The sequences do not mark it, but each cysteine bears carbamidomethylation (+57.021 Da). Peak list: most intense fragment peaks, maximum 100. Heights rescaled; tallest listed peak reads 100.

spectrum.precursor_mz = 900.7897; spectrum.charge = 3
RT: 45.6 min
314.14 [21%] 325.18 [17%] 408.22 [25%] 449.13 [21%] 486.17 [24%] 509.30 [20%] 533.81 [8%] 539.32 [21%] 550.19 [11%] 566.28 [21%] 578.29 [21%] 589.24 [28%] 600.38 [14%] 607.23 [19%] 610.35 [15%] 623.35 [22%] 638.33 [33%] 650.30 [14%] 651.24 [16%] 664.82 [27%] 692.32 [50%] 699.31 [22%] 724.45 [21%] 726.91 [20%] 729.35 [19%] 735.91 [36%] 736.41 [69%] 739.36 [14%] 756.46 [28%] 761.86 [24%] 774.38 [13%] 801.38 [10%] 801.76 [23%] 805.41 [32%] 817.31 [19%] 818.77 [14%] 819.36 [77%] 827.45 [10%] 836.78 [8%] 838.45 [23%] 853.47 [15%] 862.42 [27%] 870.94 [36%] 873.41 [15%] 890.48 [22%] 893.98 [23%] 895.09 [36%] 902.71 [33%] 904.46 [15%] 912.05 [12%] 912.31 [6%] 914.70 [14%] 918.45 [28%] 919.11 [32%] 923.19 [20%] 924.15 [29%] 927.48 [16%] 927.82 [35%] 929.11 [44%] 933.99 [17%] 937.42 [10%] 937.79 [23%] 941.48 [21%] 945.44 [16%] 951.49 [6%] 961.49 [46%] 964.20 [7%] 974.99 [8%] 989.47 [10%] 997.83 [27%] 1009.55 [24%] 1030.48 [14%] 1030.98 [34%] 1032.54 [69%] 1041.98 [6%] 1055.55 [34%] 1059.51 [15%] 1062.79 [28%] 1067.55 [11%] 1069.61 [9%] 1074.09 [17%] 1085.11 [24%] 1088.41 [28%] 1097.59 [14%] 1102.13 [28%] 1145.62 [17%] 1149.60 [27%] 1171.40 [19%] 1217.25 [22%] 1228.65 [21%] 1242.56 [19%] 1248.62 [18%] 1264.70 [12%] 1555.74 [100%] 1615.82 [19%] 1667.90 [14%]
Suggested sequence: M[Oxidation]DGETVGIVANQPQVLAGVLDIDSSR (confidence 90%)
Mods: oxidation on M1
Calculated monoisotopic mass: 2699.3436 Da
Bond coverage: 10 of 25
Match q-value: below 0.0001
Protein match: Propionyl-CoA carboxylase beta chain (CCNA_02054, A0A0H3CB02)
Residues: 314-339
Precursor neutral mass: 2699.347 Da
Fragment ions:
692.32 y6+
805.41 y7+
904.46 y8+
961.49 y9+
1032.54 y10+
1145.62 y11+
449.13 b4+
550.19 b5+
819.36 b8+
989.47 b10+
1555.74 b15+
314.14 internal-ANQ

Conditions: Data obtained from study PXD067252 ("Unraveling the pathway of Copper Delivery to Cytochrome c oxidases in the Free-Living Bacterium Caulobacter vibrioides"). The analysed material came from Caulobacter vibrioides NA1000. Conditions of this sample: strain: NA1000; material: whole cells. The sample was digested using trypsin. Instrument for these spectra: timsTOF Pro.